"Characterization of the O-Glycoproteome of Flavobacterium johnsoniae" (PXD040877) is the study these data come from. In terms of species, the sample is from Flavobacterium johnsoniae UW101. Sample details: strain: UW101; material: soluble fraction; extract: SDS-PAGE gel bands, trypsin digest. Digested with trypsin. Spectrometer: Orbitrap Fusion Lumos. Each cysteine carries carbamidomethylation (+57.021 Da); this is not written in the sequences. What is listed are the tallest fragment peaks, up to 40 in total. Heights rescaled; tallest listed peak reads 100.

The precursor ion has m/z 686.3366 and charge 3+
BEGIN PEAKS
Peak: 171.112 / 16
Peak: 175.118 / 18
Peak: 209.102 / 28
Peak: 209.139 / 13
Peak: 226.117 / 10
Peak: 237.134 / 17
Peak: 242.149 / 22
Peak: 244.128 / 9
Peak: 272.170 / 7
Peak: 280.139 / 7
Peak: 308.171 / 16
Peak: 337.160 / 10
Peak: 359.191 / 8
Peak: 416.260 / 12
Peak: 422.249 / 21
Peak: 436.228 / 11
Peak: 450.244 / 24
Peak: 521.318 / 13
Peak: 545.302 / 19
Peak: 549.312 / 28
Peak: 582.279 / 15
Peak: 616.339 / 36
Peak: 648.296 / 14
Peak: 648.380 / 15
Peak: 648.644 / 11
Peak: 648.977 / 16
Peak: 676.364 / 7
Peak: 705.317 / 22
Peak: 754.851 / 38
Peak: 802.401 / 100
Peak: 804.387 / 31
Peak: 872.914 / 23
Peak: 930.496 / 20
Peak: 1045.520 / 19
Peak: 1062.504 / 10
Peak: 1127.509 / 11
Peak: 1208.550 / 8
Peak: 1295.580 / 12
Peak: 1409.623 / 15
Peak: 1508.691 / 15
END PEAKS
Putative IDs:
1. LGAAHVVNSM(diox)DKDAAEQIR [0.90]
Formula: C84H141N27O31S | Precursor error: -6.2 ppm | Matched intensity: 91% | Backbone bonds with an ion: 16 of 18 | Protein match: alcohol dehydrogenase (Fjoh_4167, A5FC99) | Protein positions: 211-229
Annotated peaks: b2 171.112; y1 175.118; int AH 209.102; int HV-28 209.139; int HV 237.134; b3 242.149; int DK 244.128; int AAH 280.139; int AHV 308.171; int GAAH 337.160; y3 416.260; a5 422.249; b5 450.244; a6 521.318; y4 545.302; b6 549.312; y5 616.339; y11(2+) 648.296; b7 648.380; y18(3+) 648.644; y18(3+) isotope 648.977; y12(2+) 705.317; y13(2+) 754.851; y7 802.401; y14(2+) 804.387; y15(2+) 872.914; y8 930.496; y9 1045.520; b11 1127.509; y10 1208.550; y11 1295.580; y12 1409.623; y13 1508.691